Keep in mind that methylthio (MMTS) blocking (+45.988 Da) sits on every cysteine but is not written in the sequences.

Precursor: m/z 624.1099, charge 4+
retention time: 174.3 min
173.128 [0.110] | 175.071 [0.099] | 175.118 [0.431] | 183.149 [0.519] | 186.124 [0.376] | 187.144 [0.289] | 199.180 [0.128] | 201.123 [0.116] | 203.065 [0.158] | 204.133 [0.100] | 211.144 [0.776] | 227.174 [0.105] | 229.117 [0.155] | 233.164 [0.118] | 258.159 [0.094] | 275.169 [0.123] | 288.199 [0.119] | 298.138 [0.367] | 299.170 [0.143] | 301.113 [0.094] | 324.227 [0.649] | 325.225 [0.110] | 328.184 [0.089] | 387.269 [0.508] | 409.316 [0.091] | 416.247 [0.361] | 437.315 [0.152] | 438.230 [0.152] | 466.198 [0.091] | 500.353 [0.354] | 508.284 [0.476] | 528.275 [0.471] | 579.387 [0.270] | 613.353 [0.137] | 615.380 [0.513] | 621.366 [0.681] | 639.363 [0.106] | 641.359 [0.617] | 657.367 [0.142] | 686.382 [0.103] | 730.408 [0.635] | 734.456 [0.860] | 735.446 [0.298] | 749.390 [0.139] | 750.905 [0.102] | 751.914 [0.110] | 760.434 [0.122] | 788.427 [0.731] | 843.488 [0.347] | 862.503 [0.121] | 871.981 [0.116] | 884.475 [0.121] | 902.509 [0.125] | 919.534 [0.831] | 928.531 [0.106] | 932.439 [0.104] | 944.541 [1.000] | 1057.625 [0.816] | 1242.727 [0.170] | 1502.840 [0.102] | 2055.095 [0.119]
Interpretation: DSLPLLLAAVEEGKLTIDDIVLR
P(correct): 0.99
Modifications: none
Chemical formula: C112H193N27O36
Mass error: +0.1 ppm
Backbone bonds with an ion: 14 of 22
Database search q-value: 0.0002
Source protein: Multifunctional protein URA2 (URA2, P07259)
Measured neutral mass: 2492.410 Da
Residues the ladder does not order: D1-S2, L3-L6, L7-V10, G13-K14
Peak annotations:
173.128 [0.110] "int(SL-CO)" | 175.071 [0.099] "a2" | 175.118 [0.431] "y1" | 183.149 [0.519] "int(LP-CO)" | 186.124 [0.376] "int(GK)" | 187.144 [0.289] "?" | 199.180 [0.128] "int(LL-CO)" | 201.123 [0.116] "int(SL)" | 203.065 [0.158] "b2" | 204.133 [0.100] "?" | 211.144 [0.776] "int(LP)" | 227.174 [0.105] "int(LL)" | 229.117 [0.155] "int(VE)" | 233.164 [0.118] "?" | 258.159 [0.094] "?" | 275.169 [0.123] "?" | 288.199 [0.119] "y2" | 298.138 [0.367] "b3-H2O" | 299.170 [0.143] "?" | 301.113 [0.094] "?" | 324.227 [0.649] "int(LPL)" | 325.225 [0.110] "?" | 328.184 [0.089] "int(DIV)" | 387.269 [0.508] "y3" | 409.316 [0.091] "?" | 416.247 [0.361] "?" | 437.315 [0.152] "?" | 438.230 [0.152] "?" | 466.198 [0.091] "?" | 500.353 [0.354] "y4" | 508.284 [0.476] "b5-H2O" | 528.275 [0.471] "?" | 579.387 [0.270] "int(PLLLAA)" | 613.353 [0.137] "y11-NH3^2" | 615.380 [0.513] "y5" | 621.366 [0.681] "b6-H2O" | 639.363 [0.106] "b6" | 641.359 [0.617] "?" | 657.367 [0.142] "?" | 686.382 [0.103] "y12^2" | 730.408 [0.635] "y6" | 734.456 [0.860] "b7-H2O" | 735.446 [0.298] "?" | 749.390 [0.139] "?" | 750.905 [0.102] "y13^2" | 751.914 [0.110] "?" | 760.434 [0.122] "?" | 788.427 [0.731] "?" | 843.488 [0.347] "y7" | 862.503 [0.121] "?" | 871.981 [0.116] "?" | 884.475 [0.121] "?" | 902.509 [0.125] "?" | 919.534 [0.831] "y17-NH3^2" | 928.531 [0.106] "?" | 932.439 [0.104] "?" | 944.541 [1.000] "y8" | 1057.625 [0.816] "y9" | 1242.727 [0.170] "y11" | 1502.840 [0.102] "?" | 2055.095 [0.119] "?"

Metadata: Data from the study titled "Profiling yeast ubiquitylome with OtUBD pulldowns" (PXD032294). The sample under study is from Saccharomyces cerevisiae. Conditions of this sample: material: whole cell lysate, affinity pulldown eluate; medium: YPD; time: mid-exponential phase. Enzymatic digestion was performed using trypsin. Acquired on Q Exactive.